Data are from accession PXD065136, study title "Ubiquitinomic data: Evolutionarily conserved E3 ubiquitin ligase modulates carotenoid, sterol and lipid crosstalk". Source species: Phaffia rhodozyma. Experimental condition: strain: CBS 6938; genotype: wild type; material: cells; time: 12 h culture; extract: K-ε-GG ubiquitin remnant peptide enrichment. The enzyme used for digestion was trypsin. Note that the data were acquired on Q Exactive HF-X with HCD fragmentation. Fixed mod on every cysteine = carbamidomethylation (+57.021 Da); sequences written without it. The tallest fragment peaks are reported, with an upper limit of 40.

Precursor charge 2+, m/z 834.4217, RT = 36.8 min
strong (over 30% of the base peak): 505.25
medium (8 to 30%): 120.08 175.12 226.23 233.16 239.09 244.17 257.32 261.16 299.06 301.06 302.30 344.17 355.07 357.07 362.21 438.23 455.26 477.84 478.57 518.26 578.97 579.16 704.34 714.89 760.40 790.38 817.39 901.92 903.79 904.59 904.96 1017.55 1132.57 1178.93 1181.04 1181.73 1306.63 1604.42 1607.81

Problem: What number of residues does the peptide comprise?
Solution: Number of residues: 14.

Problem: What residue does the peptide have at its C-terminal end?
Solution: Arginine, i.e. R.

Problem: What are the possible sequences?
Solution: LFTSSDGSLK[+114.0429]NQTR, very high, 99%

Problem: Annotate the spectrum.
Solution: 175.12 = y1 +R | 518.26 = y4 +NQT | 760.40 = y5 +K[+114.0429] | 1017.55 = y8 +GSL | 1132.57 = y9 +D | 1306.63 = y11 +SS | 704.34 = y12^2 +T | 261.16 = b2 +LF | 362.21 = b3 +T | 233.16 = a2 | 120.08 = Imm-F

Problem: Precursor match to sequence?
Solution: The expected m/z is 834.4210, making the error +0.8 ppm.